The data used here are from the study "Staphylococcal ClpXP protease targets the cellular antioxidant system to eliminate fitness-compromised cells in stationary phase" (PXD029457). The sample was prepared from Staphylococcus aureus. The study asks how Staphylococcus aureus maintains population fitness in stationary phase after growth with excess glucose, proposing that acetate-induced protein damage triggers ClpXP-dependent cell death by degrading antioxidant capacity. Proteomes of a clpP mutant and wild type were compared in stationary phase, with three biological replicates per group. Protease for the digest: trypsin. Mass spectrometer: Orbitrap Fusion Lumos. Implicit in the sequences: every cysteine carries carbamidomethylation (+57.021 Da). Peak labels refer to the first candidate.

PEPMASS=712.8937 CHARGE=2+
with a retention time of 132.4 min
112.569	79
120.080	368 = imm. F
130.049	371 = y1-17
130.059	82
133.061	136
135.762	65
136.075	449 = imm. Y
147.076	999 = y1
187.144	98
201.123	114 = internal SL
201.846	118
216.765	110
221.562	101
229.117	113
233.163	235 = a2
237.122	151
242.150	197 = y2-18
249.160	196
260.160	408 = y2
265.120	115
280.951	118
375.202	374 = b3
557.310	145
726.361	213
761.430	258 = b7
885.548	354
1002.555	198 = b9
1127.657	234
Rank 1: FLNVSSLIQYIQ (90%)
Chemical formula: C67H105N15O19 | Calculated mass: 1423.7711 Da | Mass error: +1.2 ppm | Explained intensity: 62% | Bond coverage: 5 of 11 | Protein match: Iron-sulfur cluster repair protein ScdA (scdA, Q99WW4) | Residues: 72-83 | Taxon: Staphylococcus aureus | Observed mass: 1423.773 Da | Order not shown by the fragments: F1-N3, V4-L7, I8-Q9